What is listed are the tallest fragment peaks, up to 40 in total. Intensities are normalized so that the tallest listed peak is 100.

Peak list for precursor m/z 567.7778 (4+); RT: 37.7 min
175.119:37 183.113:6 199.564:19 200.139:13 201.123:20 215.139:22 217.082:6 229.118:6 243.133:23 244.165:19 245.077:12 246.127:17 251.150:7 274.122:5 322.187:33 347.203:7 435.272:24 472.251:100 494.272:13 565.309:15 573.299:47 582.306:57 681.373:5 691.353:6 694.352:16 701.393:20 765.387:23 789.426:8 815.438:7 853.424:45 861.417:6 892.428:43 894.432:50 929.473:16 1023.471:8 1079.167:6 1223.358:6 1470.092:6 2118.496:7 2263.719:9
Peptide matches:
1. AIHLM[Oxidation]VGDIDEENNKTPAER 0.99
Explained intensity: 57%; Backbone bonds with an ion: 11 of 19; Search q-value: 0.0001; Neutral mass: 2267.082 Da; Residues whose order the peaks leave open: A1-H3, G7-D8, I9-E12, P17-E19
Identified fragments:
175.119 37 y(1)+
183.113 6 ?
199.564 19 ?
200.139 13 ?
201.123 20 internal-DI-CO
215.139 22 ?
217.082 6 internal-DE-CO
229.118 6 internal-DI
243.133 23 ?
244.165 19 ?
245.077 12 internal-DE
246.127 17 ?
251.150 7 internal-IH
274.122 5 ?
322.187 33 b(3)+
347.203 7 ?
435.272 24 b(4)+
472.251 100 y(4)+
494.272 13 ?
565.309 15 ?
573.299 47 y(5)+
582.306 57 b(5)+
681.373 5 b(6)+
691.353 6 ?
694.352 16 ?
701.393 20 y(6)+
765.387 23 ?
789.426 8 b(8)-CH4SO+
815.438 7 y(7)+
853.424 45 b(8)+
861.417 6 ?
892.428 43 ?
894.432 50 ?
929.473 16 y(8)+
1023.471 8 ?
1079.167 6 ?
1223.358 6 ?
1470.092 6 ?
2118.496 7 ?
2263.719 9 ?

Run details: organism=Schistosoma mansoni. Adult worms perfused from mice at 45 days, fixed in RNAlater, microdissected; sonicated, RapiGest denaturation, reduction/alkylation, trypsin digestion; nano-LC-MS/MS DDA on Q Exactive HF, Orbitrap Fusion (CID/HCD) or Q Exactive (geLC). Experimental condition: material: esophageal fragment; time: adult, 45 days after mouse infection. Protease used: trypsin.